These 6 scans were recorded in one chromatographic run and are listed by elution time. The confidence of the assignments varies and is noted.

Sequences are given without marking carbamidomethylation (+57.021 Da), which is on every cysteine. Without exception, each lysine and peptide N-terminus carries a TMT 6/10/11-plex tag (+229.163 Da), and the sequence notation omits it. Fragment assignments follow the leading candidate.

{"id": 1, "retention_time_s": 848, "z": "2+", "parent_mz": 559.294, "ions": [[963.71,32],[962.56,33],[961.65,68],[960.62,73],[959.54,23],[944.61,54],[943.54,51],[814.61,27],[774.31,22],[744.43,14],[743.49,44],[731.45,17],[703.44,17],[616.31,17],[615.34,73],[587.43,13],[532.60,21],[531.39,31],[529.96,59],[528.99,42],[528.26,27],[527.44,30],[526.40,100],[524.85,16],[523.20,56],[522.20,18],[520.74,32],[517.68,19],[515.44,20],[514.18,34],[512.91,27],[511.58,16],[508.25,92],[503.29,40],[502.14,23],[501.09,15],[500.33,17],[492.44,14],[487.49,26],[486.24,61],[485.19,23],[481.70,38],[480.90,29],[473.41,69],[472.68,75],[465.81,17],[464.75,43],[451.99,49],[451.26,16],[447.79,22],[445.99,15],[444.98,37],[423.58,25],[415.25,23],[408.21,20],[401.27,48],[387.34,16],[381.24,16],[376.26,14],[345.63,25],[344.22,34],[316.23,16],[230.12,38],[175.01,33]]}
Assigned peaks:
175.01: y1 +R
503.29: y4 +QAE
703.44: y6 +AE
774.31: y7 +A
344.22: b1 +N
415.25: b2 +A
486.24: b3 +A
615.34: b4 +E
743.49: b5 +Q
814.61: b6 +A
943.54: b7 +E
485.19: y4-H2O
316.23: a1
387.34: a2
616.31: b4 M+1
744.43: b5 M+1
Proposed peptides:
* NAAEQAER, probable, 90%
Monoisotopic mass: 1116.5726 Da
Share of listed intensity explained: 24%
Backbone bonds with an ion: 7 of 7

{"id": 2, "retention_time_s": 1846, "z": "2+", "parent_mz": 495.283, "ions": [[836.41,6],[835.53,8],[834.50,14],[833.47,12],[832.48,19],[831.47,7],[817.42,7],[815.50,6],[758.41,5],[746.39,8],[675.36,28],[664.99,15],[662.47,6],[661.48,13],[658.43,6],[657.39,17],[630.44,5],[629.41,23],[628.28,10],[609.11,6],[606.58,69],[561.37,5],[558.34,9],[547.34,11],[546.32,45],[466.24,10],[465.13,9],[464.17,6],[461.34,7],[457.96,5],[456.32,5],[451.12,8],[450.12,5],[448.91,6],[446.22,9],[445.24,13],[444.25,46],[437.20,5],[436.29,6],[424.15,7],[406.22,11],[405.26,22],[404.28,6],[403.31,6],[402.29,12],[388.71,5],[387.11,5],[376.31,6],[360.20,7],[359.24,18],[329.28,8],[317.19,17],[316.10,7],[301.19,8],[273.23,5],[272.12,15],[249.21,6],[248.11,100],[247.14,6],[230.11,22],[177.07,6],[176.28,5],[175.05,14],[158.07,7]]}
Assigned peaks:
175.05: y1 +R
546.32: y6
661.48: y7 +D
329.28: b1 +V
444.25: b2 +D
558.34: b4 +GG
657.39: b5 +V
758.41: b6 +T
815.50: b7 +G
158.07: y1-NH3
316.10: y3-NH3
301.19: a1
629.41: a5
445.24: b2 M+1
547.34: y6 M+1
658.43: b5 M+1
662.47: y7 M+1
Proposed peptides:
* VDGGVTGR, likely, 80%

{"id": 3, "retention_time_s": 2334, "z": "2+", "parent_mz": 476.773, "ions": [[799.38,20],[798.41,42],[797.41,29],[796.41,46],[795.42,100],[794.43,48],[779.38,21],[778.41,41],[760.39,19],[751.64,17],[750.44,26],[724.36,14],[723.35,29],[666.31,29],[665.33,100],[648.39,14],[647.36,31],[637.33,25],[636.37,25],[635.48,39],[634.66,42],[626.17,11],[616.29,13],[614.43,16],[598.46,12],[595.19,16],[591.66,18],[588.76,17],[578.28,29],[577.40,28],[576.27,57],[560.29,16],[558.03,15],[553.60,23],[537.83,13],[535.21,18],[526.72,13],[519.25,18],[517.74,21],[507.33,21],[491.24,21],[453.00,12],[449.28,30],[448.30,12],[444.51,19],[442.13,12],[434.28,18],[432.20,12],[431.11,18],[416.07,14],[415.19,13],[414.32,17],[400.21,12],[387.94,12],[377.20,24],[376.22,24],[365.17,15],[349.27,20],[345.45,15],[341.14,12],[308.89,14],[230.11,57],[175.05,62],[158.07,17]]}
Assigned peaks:
175.05: y1 +R
519.25: y5
576.27: y6 +G
377.20: b1 +F
434.28: b2 +G
491.24: b3 +G
578.28: b4 +S
665.33: b5 +S
778.41: b6 +I
158.07: y1-NH3
560.29: b4-H2O
760.39: b6-H2O
349.27: a1
577.40: y6 M+1
666.31: b5 M+1
779.38: b6 M+1
Proposed peptides:
* FGGSSIR, probable, 90%
Monoisotopic mass: 951.5341 Da
Share of listed intensity explained: 32%
Backbone bonds with an ion: 6 of 6
Protein's organism: Pelagomonas calceolata

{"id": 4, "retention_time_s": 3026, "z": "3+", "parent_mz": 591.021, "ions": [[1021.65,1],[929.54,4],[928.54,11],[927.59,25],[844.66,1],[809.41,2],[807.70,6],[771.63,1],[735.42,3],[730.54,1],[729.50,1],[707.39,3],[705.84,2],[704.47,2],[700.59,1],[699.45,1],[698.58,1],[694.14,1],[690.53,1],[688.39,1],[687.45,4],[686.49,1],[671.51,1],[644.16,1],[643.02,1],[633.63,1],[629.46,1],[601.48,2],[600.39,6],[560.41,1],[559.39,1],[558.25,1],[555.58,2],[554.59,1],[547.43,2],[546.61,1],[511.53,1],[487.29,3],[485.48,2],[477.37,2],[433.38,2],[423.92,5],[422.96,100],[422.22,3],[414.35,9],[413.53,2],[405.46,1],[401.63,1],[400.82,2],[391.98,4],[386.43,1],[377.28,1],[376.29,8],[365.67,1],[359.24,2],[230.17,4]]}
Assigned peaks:
376.29: y1 +K
422.96: y6(2+)
600.39: b4
927.59: b7 +VLD
377.28: y1 M+1
601.48: b4 M+1
928.54: b7 M+1
Proposed peptides:
* GVVDVLDPTGGRK, likely, 80%

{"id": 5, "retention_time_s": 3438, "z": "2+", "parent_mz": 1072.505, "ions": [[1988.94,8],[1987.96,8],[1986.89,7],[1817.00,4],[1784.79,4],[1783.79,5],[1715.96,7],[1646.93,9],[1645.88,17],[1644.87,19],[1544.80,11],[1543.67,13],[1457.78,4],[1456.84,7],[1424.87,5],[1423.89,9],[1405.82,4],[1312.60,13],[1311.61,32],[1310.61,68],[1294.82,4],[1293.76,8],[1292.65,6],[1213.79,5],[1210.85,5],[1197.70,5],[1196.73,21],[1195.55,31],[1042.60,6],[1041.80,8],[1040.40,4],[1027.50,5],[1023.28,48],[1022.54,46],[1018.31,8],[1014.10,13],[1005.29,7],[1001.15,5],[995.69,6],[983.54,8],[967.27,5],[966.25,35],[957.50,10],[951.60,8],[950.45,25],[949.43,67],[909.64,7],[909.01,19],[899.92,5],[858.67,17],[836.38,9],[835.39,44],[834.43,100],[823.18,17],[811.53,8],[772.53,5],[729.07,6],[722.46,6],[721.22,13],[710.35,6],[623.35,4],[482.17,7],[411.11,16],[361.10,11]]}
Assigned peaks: none made
Proposed peptides: unknown

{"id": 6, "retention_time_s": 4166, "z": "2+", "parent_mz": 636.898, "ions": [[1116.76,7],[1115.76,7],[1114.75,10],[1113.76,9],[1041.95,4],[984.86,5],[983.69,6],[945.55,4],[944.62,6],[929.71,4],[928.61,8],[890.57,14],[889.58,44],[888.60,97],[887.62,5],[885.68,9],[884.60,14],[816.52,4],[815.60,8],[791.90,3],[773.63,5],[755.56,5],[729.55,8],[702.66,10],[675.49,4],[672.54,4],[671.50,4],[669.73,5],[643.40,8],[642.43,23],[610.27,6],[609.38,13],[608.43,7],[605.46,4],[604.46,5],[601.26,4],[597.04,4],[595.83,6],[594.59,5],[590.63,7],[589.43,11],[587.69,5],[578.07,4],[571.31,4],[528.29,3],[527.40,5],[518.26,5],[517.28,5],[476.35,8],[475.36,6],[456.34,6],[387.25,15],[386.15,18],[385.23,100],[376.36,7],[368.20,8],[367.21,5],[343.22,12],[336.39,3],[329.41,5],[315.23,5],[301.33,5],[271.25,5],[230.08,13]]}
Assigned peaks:
385.23: y3 +PLR
571.31: y5 +AD
944.62: y8 +FLL
329.41: b1 +V
476.35: b2 +F
589.43: b3 +L
702.66: b4 +L
773.63: b5 +A
888.60: b6 +D
271.25: y2-NH3
367.21: y3-H2O
368.20: y3-NH3
755.56: b5-H2O
301.33: a1
386.15: y3 M+1
889.58: b6 M+1
945.55: y8 M+1
Proposed peptides:
* VFLLADPLR, likely, 70%

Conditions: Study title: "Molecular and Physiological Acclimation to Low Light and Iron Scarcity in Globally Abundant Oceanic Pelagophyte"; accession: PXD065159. Sample source (organism): Pelagomonas calceolata. Sample conditions: strain: CCMP1756; material: cells; medium: Aquil synthetic seawater; mixed conditions: iron replete, deplete and resupply at high and low light, day and night, plus pooled reference; fraction: 3. Enzymatic digestion was performed using trypsin. Acquisition details: instrument LTQ Orbitrap Velos, fragmentation CID. Fragment tolerance: 0.5 m/z.